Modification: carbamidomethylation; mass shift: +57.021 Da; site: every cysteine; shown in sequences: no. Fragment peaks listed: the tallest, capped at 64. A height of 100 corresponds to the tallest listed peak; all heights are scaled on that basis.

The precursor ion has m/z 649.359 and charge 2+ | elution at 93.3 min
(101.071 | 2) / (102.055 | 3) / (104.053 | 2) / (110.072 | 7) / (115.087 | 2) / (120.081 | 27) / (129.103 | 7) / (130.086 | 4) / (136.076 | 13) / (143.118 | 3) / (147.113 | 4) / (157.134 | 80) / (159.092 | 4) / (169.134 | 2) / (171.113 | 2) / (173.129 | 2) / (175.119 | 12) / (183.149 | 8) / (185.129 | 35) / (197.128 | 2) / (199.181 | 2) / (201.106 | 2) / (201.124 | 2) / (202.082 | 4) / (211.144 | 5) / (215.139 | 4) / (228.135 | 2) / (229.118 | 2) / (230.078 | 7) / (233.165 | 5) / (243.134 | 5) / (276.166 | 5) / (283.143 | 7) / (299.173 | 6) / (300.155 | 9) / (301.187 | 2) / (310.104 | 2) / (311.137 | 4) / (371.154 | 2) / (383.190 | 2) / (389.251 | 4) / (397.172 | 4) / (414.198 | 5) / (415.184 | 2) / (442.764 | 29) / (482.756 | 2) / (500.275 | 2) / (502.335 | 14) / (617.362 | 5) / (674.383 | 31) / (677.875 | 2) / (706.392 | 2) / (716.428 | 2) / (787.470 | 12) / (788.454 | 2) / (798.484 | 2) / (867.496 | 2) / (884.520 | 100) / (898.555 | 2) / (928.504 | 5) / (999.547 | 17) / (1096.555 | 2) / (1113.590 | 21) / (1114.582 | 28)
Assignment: AINDPLGDLLTR
Confidence: confident
Modified residues: none; Theoretical neutral mass: 1296.7038 Da; Share of listed intensity explained: 72%; Bonds covered: 10 of 11; Precursor neutral mass: 1296.703 Da; Residues whose order the peaks leave open: A1-I2
Peak annotations: 143.118: internal-LG-28, 157.134: a2, 171.113: internal-LG, 175.119: y1, 183.149: internal-PL-28, 185.129: b2, 197.128: internal-LT-18, 201.124: internal-DL-28, 202.082: internal-ND-28, 211.144: internal-PL, 215.139: internal-LT, 228.135: internal-IN, 229.118: internal-DL, 230.078: internal-ND, 276.166: y2, 299.173: b3, 383.190: internal-DPLG, 389.251: y3, 397.172: b4-17, 414.198: b4, 442.764: y8(2+), 500.275: y9(2+), 502.335: y4, 617.362: y5, 674.383: y6, 787.470: y7, 867.496: y8-17, 884.520: y8, 999.547: y9, 1096.555: y10-17, 1113.590: y10

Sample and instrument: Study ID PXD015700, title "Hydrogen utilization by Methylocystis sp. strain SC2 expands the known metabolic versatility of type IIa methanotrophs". The sample derives from Methylocystis hydrogenophila. Experimental condition: strain: SC2; material: cells. Peptides were generated by digestion with trypsin. Instrument | Q Exactive.